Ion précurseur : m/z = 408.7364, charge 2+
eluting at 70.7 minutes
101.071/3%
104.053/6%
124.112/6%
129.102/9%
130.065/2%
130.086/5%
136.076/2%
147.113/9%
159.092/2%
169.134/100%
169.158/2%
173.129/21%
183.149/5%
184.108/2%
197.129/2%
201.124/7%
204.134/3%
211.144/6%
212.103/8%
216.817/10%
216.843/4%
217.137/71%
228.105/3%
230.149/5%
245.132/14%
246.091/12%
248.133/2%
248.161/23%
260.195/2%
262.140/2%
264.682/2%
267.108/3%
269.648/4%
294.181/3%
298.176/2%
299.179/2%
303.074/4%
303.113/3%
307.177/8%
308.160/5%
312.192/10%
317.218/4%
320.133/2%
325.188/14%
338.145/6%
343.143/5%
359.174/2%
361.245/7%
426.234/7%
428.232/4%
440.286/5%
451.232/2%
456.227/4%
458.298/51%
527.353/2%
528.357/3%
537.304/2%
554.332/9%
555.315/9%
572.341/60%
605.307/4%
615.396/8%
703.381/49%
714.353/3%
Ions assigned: 147.113 y(1) +K; 248.161 y(2) +T; 361.245 y(3) +L; 458.298 y(4) +P; 572.341 y(5) +N; 703.381 y(6) +M; 245.132 b(2) +LM; 359.174 b(3) +N; 456.227 b(4) +P; 129.102 y(1)-H2O; 130.086 y(1)-NH3; 230.149 y(2)-H2O; 440.286 y(4)-H2O; 554.332 y(5)-H2O; 555.315 y(5)-NH3; 217.137 a(2); 428.232 a(4); 183.149 internal PL-CO; 184.108 internal NP-CO; 211.144 internal PL; 212.103 internal NP; 246.091 internal MN; 294.181 internal PLT-H2O; 312.192 internal PLT; 325.188 internal NPL; 343.143 internal MNP; 426.234 internal NPLT; 104.053 immonium M
Leading candidate: LMNPLTK, almost certain
Modifications: none; Chemical formula: C36H65N9O10S; Precursor error: +0.9 ppm; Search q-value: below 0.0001; Protein: Vesicular glutamate transporter 1 (SLC17A7, Q9P2U7); Neutral mass: 815.458 Da; Residues the ladder does not order: none

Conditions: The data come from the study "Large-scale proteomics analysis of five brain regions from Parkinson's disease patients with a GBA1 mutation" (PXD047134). The sample material stems from Homo sapiens. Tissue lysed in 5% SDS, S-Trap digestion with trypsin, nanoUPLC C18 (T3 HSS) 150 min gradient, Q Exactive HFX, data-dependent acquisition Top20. Conditions of this sample: material: brain tissue; clinical group: idiopathic Parkinson's disease. Digestion of the proteins employed trypsin. Ions fragmented via HCD.